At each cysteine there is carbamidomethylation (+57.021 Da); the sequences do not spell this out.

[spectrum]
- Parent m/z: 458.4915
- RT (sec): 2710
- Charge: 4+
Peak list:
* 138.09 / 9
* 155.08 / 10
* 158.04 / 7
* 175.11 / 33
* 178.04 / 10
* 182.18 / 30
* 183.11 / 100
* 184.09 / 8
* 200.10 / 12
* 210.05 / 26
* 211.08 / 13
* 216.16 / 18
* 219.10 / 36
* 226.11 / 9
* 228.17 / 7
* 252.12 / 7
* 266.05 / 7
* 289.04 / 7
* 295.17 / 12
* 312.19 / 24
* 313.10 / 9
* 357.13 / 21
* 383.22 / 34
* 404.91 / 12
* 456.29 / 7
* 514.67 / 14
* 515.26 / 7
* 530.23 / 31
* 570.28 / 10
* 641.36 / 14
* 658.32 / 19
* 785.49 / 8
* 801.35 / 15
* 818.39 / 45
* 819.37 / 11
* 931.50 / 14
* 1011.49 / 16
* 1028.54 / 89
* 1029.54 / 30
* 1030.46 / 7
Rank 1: QVFVNSKPICQFAHR
Confidence in the match: very high
Modified residues: only the fixed ones | Elemental formula: C82H127N25O21S | Mass error: +0.5 ppm | Matched intensity: 63% | Bond coverage: 9 of 14 | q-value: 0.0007
Peak assignments:
mz,ion
1028.54,y8+
818.39,y6+
383.22,y3+
175.11,y1+
530.23,y4+
1029.54,y8+ isotope
210.05,b2-H2O+
312.19,y2+
357.13,b3-H2O+
658.32,y5+
1011.49,y8-NH3+
801.35,y6-NH3+
931.50,y7+
641.36,y5-NH3+
514.67,y8++
200.10,a2+
295.17,y2-NH3+
819.37,y6+ isotope
570.28,b5-H2O+
785.49,b7-H2O+
456.29,b4-H2O+
228.17,b2+
158.04,y1-NH3+

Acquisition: Proteolysis: trypsin. Fragmentation used: HCD. Fragment m/z values are accurate only to about 0.5.